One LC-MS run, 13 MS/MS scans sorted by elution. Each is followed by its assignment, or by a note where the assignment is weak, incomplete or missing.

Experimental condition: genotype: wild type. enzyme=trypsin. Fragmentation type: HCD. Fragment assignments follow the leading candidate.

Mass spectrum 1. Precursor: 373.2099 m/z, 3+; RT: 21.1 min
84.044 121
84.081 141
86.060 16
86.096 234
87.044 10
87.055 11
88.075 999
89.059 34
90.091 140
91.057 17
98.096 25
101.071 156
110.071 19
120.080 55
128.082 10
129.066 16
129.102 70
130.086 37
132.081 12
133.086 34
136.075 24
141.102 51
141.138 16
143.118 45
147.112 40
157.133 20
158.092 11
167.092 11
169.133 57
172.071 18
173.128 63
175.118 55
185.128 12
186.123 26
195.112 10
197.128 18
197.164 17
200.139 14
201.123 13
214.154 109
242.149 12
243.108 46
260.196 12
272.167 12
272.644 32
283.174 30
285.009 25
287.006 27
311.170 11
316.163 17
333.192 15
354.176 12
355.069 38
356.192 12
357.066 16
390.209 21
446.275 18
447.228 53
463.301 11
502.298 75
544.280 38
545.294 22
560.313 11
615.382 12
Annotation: 84.04 (imm Q-NH3), 84.08 (imm K-NH3), 86.10 (imm L/I), 101.07 (imm Q), 120.08 (imm F), 158.09 (y1-NH3), 175.12 (y1), 186.12 (b1), 272.64 (y5++), 316.16 (b2-NH3), 333.19 (b2), 356.19 (b6-NH3++), 390.21 (y3), 446.28 (b3), 447.23 (y4), 544.28 (y5)
Ranked matches:
1. [+57.0215]-KFLQPGSQR (prob. 0.40)
2. K[+57.0215]FLQPGSQR (prob. 0.10)
The fragments leave the site open.

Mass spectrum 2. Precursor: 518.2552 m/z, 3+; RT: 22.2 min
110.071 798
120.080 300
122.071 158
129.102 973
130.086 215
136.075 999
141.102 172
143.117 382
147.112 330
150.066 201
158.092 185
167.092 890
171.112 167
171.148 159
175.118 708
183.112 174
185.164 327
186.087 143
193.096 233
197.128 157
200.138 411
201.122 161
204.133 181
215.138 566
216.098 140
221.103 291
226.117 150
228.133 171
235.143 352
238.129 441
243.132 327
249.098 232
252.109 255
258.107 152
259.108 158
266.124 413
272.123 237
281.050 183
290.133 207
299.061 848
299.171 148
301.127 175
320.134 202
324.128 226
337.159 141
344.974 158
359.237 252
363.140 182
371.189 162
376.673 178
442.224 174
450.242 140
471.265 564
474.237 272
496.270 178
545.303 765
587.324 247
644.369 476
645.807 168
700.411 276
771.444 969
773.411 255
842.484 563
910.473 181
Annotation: 110.07 (imm H), 136.08 (imm Y), 158.09 (y1-NH3), 175.12 (y1), 235.14 (a2), 258.11 (internal GEA), 359.24 (y3), 371.19 (internal GEAI), 545.30 (y5), 644.37 (y6), 645.81 (y11++), 773.41 (y7), 910.47 (y8)
Ranked matches:
1. VYHNEHEVGEAIR (prob. 0.99)

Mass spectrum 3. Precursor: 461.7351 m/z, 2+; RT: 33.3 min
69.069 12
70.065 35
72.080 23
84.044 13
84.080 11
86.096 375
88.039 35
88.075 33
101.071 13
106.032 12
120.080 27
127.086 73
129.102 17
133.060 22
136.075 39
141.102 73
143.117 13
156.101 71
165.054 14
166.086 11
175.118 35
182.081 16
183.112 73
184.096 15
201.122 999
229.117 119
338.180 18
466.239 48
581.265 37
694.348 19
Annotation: 84.04 (imm Q-NH3), 86.10 (imm L/I), 88.04 (a1), 101.07 (imm Q), 136.08 (imm Y), 175.12 (y1), 201.12 (a2), 229.12 (b2), 338.18 (y2), 466.24 (y3), 581.27 (y4), 694.35 (y5)
Ranked matches:
1. DILDQYR (prob. 0.75)

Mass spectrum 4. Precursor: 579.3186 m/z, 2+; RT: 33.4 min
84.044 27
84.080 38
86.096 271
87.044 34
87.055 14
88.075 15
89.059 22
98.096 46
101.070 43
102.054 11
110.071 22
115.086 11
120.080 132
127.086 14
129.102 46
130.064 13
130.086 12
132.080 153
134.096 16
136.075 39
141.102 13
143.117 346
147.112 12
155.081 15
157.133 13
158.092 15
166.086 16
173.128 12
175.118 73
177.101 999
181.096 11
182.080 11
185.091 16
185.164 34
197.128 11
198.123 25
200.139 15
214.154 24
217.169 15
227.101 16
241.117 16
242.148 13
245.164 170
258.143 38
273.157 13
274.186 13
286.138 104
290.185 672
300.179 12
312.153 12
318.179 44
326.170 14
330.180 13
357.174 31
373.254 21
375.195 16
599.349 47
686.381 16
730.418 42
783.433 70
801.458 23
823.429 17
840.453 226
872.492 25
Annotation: 84.04 (imm Q-NH3), 86.10 (imm L/I), 101.07 (imm Q), 143.12 (a1), 158.09 (y1-NH3), 175.12 (y1), 258.14 (a2), 286.14 (b2), 300.18 (y5-NH3++), 357.17 (b3), 599.35 (y5-NH3), 730.42 (y7), 801.46 (y8), 872.49 (y9)
Ranked matches:
1. [+57.0215]-LDAAGGLQSLR (prob. 0.40)

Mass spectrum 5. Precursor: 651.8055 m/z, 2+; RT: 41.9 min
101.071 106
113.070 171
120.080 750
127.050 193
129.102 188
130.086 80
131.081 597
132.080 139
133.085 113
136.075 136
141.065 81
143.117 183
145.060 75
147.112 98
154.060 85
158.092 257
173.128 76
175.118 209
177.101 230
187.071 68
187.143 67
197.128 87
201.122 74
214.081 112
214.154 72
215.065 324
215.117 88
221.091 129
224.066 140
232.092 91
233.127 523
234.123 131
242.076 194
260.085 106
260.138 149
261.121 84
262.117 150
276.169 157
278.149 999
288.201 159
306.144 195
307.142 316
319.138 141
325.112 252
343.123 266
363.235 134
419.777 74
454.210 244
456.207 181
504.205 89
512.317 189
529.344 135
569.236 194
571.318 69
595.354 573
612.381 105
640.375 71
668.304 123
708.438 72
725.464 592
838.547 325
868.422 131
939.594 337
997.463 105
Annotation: 120.08 (imm F), 129.10 (y1-H2O), 130.09 (y1-NH3), 131.08 (a1), 147.11 (y1), 278.15 (a2), 306.14 (b2), 307.14 (y2), 454.21 (y3), 504.21 (b4-H2O), 569.24 (y4), 668.30 (y5), 868.42 (y7), 997.46 (y8)
Ranked matches:
1. [+57.0215]-TFESLVDFC[+57.0215]K (prob. 0.70)

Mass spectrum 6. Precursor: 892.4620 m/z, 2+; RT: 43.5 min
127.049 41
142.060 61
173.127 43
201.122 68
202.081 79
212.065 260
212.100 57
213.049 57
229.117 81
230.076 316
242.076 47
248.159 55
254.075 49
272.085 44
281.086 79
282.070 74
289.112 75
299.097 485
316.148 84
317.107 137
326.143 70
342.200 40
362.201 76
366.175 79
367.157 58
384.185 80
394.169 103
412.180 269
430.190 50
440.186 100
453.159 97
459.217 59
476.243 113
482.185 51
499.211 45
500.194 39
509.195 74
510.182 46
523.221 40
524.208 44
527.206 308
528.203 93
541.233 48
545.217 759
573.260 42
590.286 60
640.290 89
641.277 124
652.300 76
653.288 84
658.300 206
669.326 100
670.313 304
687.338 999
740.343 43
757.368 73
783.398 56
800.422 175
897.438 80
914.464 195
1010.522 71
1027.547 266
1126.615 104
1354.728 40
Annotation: 173.13 (internal SI-CO), 201.12 (internal SI), 202.08 (a2), 212.07 (b2-H2O), 212.10 (internal PN), 229.12 (internal ID), 230.08 (b2), 248.16 (y2), 289.11 (a3), 299.10 (b3-H2O), 316.15 (internal SID), 317.11 (b3), 326.14 (internal PNN), 342.20 (internal IDL), 362.20 (y3), 412.18 (b4-H2O), 430.19 (b4), 440.19 (internal PNNN), 459.22 (y4-NH3), 476.24 (y4), 527.21 (b5-H2O), 541.23 (internal PNNNT), 545.22 (b5), 573.26 (y5-NH3), 590.29 (y5), 640.29 (b6-H2O), 658.30 (b6), 669.33 (y6-H2O), 670.31 (y6-NH3), 687.34 (y6), 757.37 (b7), 783.40 (y7-NH3), 800.42 (y7), 897.44 (y8-NH3), 914.46 (y8), 1010.52 (y9-NH3), 1027.55 (y9), 1126.62 (y10), 1354.73 (y12)
Ranked matches:
1. [+57.0215]-DGSIDLVINLPNNNTK (prob. 0.70)

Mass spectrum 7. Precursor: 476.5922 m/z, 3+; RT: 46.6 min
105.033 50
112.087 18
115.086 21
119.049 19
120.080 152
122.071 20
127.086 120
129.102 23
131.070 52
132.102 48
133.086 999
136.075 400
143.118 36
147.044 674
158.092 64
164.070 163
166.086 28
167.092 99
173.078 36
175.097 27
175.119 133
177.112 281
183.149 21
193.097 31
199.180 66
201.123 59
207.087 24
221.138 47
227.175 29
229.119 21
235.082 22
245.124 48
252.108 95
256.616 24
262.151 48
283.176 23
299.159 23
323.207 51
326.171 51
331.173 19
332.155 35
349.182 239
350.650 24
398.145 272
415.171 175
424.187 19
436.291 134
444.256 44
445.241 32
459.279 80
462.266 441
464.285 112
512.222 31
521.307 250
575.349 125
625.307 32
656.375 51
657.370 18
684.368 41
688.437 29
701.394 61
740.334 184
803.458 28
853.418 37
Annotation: 112.09 (imm R-NH3), 136.08 (imm Y), 158.09 (y1-NH3), 167.09 (a1), 175.10 (y3++), 175.12 (y1), 245.12 (y2-NH3), 252.11 (b2), 256.62 (b4++), 262.15 (y2), 326.17 (internal PID), 331.17 (y3-H2O), 332.16 (y3-NH3), 349.18 (y3), 415.17 (b3), 444.26 (y4-H2O), 445.24 (y4-NH3), 462.27 (y4), 512.22 (b4), 575.35 (y5), 625.31 (b5), 688.44 (y6), 740.33 (b6), 803.46 (y7), 853.42 (b7)
Ranked matches:
1. [+57.0215]-HGYPIDLLLSSR (prob. 0.55)
2. H[+57.0215]GYPIDLLLSSR (prob. 0.15)
The fragments leave the site open.

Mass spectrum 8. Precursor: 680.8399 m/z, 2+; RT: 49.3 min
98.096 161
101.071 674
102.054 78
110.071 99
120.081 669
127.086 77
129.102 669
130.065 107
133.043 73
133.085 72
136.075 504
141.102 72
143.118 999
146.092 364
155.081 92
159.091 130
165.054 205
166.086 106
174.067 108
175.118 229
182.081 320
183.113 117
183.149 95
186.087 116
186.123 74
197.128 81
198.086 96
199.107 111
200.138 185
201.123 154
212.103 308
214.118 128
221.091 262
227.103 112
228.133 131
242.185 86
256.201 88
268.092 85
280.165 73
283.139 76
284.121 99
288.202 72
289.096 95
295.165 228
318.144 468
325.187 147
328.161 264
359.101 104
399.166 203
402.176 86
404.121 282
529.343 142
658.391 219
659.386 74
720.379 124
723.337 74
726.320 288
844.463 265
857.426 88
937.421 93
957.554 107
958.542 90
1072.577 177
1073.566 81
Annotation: 101.07 (a1), 102.05 (imm E), 133.04 (imm C(cam)), 159.09 (imm W), 175.12 (y1), 288.20 (y2), 289.10 (b2), 404.12 (b3), 529.34 (y4), 658.39 (y5), 844.46 (y6), 957.55 (y7), 1072.58 (y8)
Ranked matches:
1. [+57.0215]-AC[+57.0215]DLWEQILR (prob. 0.85)

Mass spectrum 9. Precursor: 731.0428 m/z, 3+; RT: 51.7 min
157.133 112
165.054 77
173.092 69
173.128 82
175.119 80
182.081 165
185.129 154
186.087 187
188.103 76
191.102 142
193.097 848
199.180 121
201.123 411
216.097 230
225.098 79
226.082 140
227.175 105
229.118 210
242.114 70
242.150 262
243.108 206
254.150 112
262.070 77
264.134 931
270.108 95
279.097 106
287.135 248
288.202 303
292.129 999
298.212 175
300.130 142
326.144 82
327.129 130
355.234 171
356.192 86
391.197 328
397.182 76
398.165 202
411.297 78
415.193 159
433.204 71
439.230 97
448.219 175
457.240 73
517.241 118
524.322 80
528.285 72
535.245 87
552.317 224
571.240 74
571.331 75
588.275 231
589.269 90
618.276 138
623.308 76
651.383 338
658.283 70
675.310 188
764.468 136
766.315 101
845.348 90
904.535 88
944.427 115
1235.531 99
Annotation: 157.13 (internal IA-CO), 173.09 (y2-H2O), 185.13 (internal IA), 186.09 (internal GQ), 188.10 (internal NT-CO), 191.10 (y2), 193.10 (a1), 199.18 (internal LI-CO), 216.10 (internal NT), 227.18 (internal LI), 242.15 (internal IQ), 243.11 (internal QN), 264.13 (a2), 287.14 (y3-H2O), 292.13 (b2), 298.21 (internal IAL), 300.13 (internal GGGQ), 355.23 (internal IIQ), 356.19 (internal IQN), 391.20 (b3), 411.30 (internal IALI), 415.19 (y4-H2O), 433.20 (y4), 448.22 (b4), 457.24 (internal IQNT), 517.24 (b5-H2O), 528.29 (y5-H2O), 535.25 (b5), 588.28 (b6-H2O), 766.32 (b7), 1235.53 (b13)
Ranked matches:
1. [+57.0215]-YAVGSAC[+57.0215]IGGGQGIALIIQNTA (prob. 0.40)

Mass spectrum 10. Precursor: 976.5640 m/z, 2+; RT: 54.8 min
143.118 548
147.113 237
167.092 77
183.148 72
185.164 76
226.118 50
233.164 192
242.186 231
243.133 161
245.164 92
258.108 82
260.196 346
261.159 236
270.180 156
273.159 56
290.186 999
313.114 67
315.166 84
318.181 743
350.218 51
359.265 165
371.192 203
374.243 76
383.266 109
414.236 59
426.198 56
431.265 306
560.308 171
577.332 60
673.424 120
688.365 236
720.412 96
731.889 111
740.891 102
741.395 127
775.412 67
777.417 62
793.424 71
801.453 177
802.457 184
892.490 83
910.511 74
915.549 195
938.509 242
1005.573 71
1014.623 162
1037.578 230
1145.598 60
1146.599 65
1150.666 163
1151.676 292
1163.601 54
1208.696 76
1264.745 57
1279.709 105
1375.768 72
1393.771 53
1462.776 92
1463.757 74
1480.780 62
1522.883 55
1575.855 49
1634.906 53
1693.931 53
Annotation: 143.12 (a1), 147.11 (y1), 233.16 (internal FL-CO), 242.19 (y2-H2O), 243.13 (internal LE), 258.11 (internal EQ), 260.20 (y2), 261.16 (internal FL), 290.19 (a2), 315.17 (internal NSL), 318.18 (b2), 350.22 (internal IHV), 359.27 (y3), 371.19 (internal LEQ), 414.24 (internal NSLV), 431.27 (b3), 560.31 (b4), 673.42 (y6), 688.37 (b5), 731.89 (b12-H2O++), 740.89 (b12++), 741.40 (b12++ isotope), 801.45 (b6), 802.46 (b6 isotope), 910.51 (a7), 915.55 (y8), 938.51 (b7), 1014.62 (y9), 1037.58 (b8), 1150.67 (b9), 1151.68 (y10), 1279.71 (b10), 1462.78 (b12-H2O), 1463.76 (b12-NH3), 1480.78 (b12), 1575.86 (b13-H2O)
Ranked matches:
1. [+57.0215]-LFLEQIHVLENSLVLK (prob. 0.70)

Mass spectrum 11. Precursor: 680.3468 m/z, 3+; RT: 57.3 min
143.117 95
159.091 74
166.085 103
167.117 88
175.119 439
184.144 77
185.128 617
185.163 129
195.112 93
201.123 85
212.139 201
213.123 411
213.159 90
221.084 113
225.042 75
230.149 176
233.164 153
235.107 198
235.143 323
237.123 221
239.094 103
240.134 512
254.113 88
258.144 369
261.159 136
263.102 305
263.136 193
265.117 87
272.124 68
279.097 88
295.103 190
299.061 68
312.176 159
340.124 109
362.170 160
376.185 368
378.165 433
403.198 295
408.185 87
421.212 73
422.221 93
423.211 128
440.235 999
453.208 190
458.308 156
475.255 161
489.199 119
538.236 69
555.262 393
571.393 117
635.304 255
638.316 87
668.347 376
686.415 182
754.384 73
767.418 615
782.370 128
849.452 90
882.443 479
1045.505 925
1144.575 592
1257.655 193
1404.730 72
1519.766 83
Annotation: 175.12 (y1), 185.16 (internal LV-CO), 213.16 (internal LV), 230.15 (a2), 233.16 (internal FL-CO), 235.11 (internal DF-CO), 237.12 (internal TY-CO), 240.13 (b2-H2O), 258.14 (b2), 261.16 (internal FL), 263.10 (internal DF), 265.12 (internal TY), 279.10 (internal YD), 312.18 (y2), 362.17 (internal VDF), 376.19 (internal DFL), 378.17 (internal YVD), 403.20 (b3-H2O), 421.21 (b3), 423.21 (y3-NH3), 440.24 (y3), 475.26 (internal VDFL), 538.24 (y4-NH3), 555.26 (y4), 635.30 (b5), 668.35 (y5), 767.42 (y6), 782.37 (b6), 882.44 (y7), 1045.51 (y8), 1144.58 (y9), 1257.66 (y10), 1404.73 (y11), 1519.77 (y12)
Ranked matches:
1. [+57.0215]-VTYVDFLVYDVLDQHR (prob. 0.75)

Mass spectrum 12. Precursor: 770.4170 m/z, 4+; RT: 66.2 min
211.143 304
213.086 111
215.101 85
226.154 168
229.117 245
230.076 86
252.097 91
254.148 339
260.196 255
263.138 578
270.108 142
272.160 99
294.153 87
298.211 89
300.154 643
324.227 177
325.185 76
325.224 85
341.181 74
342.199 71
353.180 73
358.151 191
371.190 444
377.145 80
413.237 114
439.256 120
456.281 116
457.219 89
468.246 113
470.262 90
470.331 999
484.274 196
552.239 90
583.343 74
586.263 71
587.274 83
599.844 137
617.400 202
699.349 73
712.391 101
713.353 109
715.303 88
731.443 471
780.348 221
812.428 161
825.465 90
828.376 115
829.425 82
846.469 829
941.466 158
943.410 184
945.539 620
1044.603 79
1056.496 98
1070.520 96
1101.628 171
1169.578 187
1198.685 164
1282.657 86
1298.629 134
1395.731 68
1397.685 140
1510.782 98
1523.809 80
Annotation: 211.14 (internal PL), 213.09 (internal DP), 215.10 (internal VD), 229.12 (internal DI), 230.08 (internal DN), 254.15 (internal PGV), 260.20 (y2), 270.11 (internal DPG), 272.16 (a3), 294.15 (internal H[+57.0215]V), 298.21 (internal IAL), 300.15 (b3), 324.23 (internal PLL), 342.20 (internal LVE), 353.18 (b4-H2O), 358.15 (internal YH[+57.0215]), 371.19 (b4), 377.15 (internal DNF), 413.24 (internal DIAL), 456.28 (a5), 457.22 (internal YH[+57.0215]V), 468.25 (internal PGVVD), 470.33 (y4), 484.27 (b5), 552.24 (internal H[+57.0215]VEE), 583.34 (b6), 586.26 (internal YH[+57.0215]VE), 599.84 (y11++), 617.40 (y5), 712.39 (b7), 731.44 (y6), 825.47 (b8), 846.47 (y7), 945.54 (y8), 1044.60 (y9), 1101.63 (b10), 1198.69 (y11), 1523.81 (b13)
Ranked matches:
1. ADIALVELLYH[+57.0215]VEELDPGVVDNFPLLK (prob. 0.55)
2. ADIALVELLYHVE[+57.0215]ELDPGVVDNFPLLK (prob. 0.10)
The fragments leave the site open.

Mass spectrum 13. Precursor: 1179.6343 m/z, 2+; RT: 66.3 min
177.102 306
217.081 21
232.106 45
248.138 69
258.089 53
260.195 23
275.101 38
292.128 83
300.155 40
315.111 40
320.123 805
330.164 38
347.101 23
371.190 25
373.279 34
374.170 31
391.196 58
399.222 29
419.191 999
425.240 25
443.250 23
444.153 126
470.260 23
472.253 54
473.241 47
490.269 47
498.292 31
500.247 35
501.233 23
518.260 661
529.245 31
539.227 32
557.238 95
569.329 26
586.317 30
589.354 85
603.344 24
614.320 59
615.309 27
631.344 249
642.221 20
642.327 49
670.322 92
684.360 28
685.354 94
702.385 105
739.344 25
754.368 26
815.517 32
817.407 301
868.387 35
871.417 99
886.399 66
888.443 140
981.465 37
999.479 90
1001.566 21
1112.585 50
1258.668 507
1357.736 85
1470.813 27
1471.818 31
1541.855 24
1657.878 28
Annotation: 177.10 (a1), 217.08 (internal SE), 258.09 (internal PC[+57.0215]), 260.20 (y2), 292.13 (a2), 300.16 (internal LAD), 315.11 (internal PC[+57.0215]G), 320.12 (b2), 330.16 (internal LSE), 347.10 (internal C[+57.0215]GE), 371.19 (internal LADA), 373.28 (y3), 391.20 (a3), 399.22 (internal VLAD), 419.19 (b3), 443.25 (internal ELLS), 444.15 (internal PC[+57.0215]GE), 500.25 (b4-H2O), 518.26 (b4), 557.24 (internal PC[+57.0215]GEL), 589.35 (y5), 603.34 (a5), 631.34 (b5), 670.32 (internal PC[+57.0215]GELL), 702.39 (b6), 815.52 (y7), 817.41 (b7), 888.44 (b8), 1258.67 (y11), 1357.74 (y12), 1470.81 (y13), 1471.82 (y13 isotope), 1541.86 (y14)
Ranked matches:
1. [+57.0215]-FDVVLADALVPC[+57.0215]GELLSELLK (prob. 0.75)